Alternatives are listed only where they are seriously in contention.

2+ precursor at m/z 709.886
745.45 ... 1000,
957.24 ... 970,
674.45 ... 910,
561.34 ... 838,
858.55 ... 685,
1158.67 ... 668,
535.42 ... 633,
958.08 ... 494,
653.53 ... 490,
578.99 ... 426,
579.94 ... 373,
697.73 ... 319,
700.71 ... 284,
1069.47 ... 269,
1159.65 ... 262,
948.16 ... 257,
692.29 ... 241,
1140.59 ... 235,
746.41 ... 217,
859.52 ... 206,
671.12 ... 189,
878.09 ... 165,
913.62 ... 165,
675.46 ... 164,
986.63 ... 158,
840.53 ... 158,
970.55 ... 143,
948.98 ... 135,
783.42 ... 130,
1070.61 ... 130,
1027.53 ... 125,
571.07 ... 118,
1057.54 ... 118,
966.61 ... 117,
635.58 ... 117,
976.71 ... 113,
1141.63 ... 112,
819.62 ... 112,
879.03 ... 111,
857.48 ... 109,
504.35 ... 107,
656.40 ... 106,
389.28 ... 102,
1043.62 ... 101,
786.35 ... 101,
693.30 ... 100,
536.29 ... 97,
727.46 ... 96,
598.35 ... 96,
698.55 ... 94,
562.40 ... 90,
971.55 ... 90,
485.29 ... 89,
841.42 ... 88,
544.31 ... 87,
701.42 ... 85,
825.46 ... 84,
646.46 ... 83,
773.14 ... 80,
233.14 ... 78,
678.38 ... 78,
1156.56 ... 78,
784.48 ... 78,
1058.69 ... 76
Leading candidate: LFN[+0.9840]GQLALGDTIR
ID confidence: 70%
Alternatives: something else [30%]
Precursor neutral mass: 1417.757 Da
Interpreted peaks:
745.45 ... 1000 y7,
957.24 ... 970 unassigned,
674.45 ... 910 y6,
561.34 ... 838 y5 or b5,
858.55 ... 685 y8,
1158.67 ... 668 y11,
535.42 ... 633 unassigned,
958.08 ... 494 unassigned,
653.53 ... 490 y12^2+,
578.99 ... 426 unassigned,
579.94 ... 373 unassigned,
697.73 ... 319 unassigned,
700.71 ... 284 unassigned,
1069.47 ... 269 unassigned,
1159.65 ... 262 y11 13C,
948.16 ... 257 unassigned,
692.29 ... 241 unassigned,
1140.59 ... 235 unassigned,
746.41 ... 217 y7 13C,
859.52 ... 206 y8 13C,
671.12 ... 189 unassigned,
878.09 ... 165 unassigned,
913.62 ... 165 unassigned,
675.46 ... 164 y6 13C,
986.63 ... 158 y9,
840.53 ... 158 b8-H2O or y8-H2O,
970.55 ... 143 unassigned,
948.98 ... 135 unassigned,
783.42 ... 130 unassigned,
1070.61 ... 130 unassigned,
1027.53 ... 125 unassigned,
571.07 ... 118 unassigned,
1057.54 ... 118 unassigned,
966.61 ... 117 unassigned,
635.58 ... 117 unassigned,
976.71 ... 113 unassigned,
1141.63 ... 112 unassigned,
819.62 ... 112 unassigned,
879.03 ... 111 unassigned,
857.48 ... 109 unassigned,
504.35 ... 107 y4,
656.40 ... 106 b6-H2O or y6-H2O,
389.28 ... 102 y3,
1043.62 ... 101 y10,
786.35 ... 101 unassigned,
693.30 ... 100 unassigned,
536.29 ... 97 unassigned,
727.46 ... 96 b7-H2O or y7-H2O,
598.35 ... 96 unassigned,
698.55 ... 94 unassigned,
562.40 ... 90 unassigned,
971.55 ... 90 unassigned,
485.29 ... 89 unassigned,
841.42 ... 88 unassigned,
544.31 ... 87 b5-NH3 or y5-NH3,
701.42 ... 85 unassigned,
825.46 ... 84 unassigned,
646.46 ... 83 a6,
773.14 ... 80 unassigned,
233.14 ... 78 a2,
678.38 ... 78 unassigned,
1156.56 ... 78 unassigned,
784.48 ... 78 unassigned,
1058.69 ... 76 unassigned

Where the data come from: Proteolytic enzyme: trypsin. MS/MS on LTQ Orbitrap Velos, fragmentation by CID. MS2 resolution: low (0.5 m/z tolerance).